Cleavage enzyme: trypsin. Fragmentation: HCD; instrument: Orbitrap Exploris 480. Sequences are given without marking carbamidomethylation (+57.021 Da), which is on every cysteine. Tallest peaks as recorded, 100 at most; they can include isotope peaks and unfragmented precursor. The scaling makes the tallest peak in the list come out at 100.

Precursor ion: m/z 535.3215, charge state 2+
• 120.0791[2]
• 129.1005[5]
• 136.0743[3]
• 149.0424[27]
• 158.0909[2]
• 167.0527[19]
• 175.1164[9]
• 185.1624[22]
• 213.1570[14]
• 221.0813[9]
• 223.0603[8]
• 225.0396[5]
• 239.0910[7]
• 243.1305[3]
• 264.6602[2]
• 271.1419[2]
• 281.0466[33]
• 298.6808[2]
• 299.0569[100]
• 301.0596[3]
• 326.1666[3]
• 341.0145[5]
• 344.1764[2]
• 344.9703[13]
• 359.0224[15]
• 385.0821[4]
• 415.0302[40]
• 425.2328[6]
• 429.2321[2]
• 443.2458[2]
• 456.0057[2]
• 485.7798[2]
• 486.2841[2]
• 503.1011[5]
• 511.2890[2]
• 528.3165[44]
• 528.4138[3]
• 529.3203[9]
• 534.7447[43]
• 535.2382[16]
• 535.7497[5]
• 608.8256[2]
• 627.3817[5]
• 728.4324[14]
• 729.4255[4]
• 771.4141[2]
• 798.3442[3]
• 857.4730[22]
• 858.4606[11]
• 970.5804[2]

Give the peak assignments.
ion	m/z
y1 +R	175.1164
y5	528.3165
y5++	264.6602
y6 +V	627.3817
y7 +T	728.4324
y8 +E	857.4730
y8++	429.2321
y9++ +L	485.7798
b2 +VL	213.1570
b4 +ET	443.2458
y1-NH3	158.0909
y5-NH3	511.2890
b4-H2O	425.2328
a2	185.1624
internal LET-H2O	326.1666
internal LET	344.1764
y9++ isotope	486.2841
y5 isotope	529.3203

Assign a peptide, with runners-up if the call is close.
VLETVPGAKR, very high, 99%

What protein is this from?
Adagio protein 1 (ADO1, Q94BT6), residues 253 to 262 (other genes whose proteins hold it: 2).

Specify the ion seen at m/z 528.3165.
m/z 528.3165 is y5: the last 5 residues (PGAKR), charge 1+.